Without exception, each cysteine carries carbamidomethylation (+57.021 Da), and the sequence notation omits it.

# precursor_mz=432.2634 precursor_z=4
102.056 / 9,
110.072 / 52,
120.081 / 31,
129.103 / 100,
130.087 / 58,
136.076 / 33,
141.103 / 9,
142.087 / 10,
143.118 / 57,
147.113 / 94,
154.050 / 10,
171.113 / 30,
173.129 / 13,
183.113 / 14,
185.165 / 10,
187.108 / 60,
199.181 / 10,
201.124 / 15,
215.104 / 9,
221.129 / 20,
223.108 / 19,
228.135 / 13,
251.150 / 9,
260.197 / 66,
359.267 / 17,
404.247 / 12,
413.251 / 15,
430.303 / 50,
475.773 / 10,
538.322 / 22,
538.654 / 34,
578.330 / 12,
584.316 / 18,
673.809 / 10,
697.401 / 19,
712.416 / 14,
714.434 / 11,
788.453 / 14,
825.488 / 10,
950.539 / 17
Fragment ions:
m/z 147.113: y1 +K
m/z 260.197: y2 +L
m/z 359.267: y3 +V
m/z 430.303: y4 +A
m/z 788.453: y8
m/z 538.322: y15+++
m/z 228.135: b2 +LN
m/z 697.401: b6
m/z 825.488: b7 +K
m/z 413.251: b7++
m/z 129.103: y1-H2O
m/z 130.087: y1-NH3
m/z 404.247: b7-H2O++
m/z 102.056: imm E
m/z 538.654: y15+++ isotope
Sequences that fit:
1) LNERLAKLSDGVAVLK	very high
Modified residues: none; Molecular formula: C76H136N22O23; Calculated mass: 1725.0149 Da; Precursor error: +5.6 ppm; Matched intensity: 51%; Protein: 60 kDa heat shock protein, mitochondrial (HSPD1, P10809); Residues: 390-405

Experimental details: Sample source (organism): Homo sapiens. Enzyme used for proteolysis: trypsin. Fragmented using HCD.